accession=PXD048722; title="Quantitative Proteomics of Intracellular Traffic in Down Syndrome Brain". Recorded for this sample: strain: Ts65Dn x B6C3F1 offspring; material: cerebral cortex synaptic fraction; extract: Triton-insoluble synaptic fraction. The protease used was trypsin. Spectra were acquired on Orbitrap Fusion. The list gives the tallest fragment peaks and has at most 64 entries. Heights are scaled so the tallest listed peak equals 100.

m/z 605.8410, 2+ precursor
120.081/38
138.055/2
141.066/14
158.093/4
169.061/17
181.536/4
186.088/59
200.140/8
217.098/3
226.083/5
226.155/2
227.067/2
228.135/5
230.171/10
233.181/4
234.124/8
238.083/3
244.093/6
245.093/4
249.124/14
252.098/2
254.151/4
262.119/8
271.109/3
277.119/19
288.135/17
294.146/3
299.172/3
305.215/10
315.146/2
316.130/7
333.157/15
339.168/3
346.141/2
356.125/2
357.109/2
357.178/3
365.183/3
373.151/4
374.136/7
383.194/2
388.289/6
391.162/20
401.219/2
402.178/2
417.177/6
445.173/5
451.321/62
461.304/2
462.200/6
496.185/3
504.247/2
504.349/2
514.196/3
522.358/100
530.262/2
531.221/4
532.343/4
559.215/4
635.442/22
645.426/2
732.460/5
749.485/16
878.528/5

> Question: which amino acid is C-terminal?
Lysine (K).

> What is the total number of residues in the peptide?
It contains 8 residues.

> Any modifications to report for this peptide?
Yes, it bears a TMTpro tag on K8.

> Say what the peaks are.
451.321 y1 +K[TMTpro], 522.358 y2 +A, 635.442 y3 +L, 749.485 y4 +N, 878.528 y5 +E, 186.088 b2 +AN, 333.157 b3 +F, 462.200 b4 +E, 504.349 y2-H2O, 732.460 y4-NH3, 169.061 b2-NH3, 315.146 b3-H2O, 316.130 b3-NH3, 445.173 b4-NH3, 559.215 b5-NH3, 158.093 a2, 200.140 int(NL-CO), 226.083 int(EN-H2O), 228.135 int(NL), 234.124 int(NF-CO), 244.093 int(EN), 249.124 int(FE-CO), 262.119 int(NF), 277.119 int(FE), 299.172 int(NLA), 339.168 int(ENL-H2O), 357.178 int(ENL), 373.151 int(NFE-H2O), 391.162 int(NFE), 504.247 int(FENL), 120.081 F immonium, 305.215 whole tag

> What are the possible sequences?
ANFENLAK[TMTpro]
Posterior probability: 0.99

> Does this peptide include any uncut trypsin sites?
No.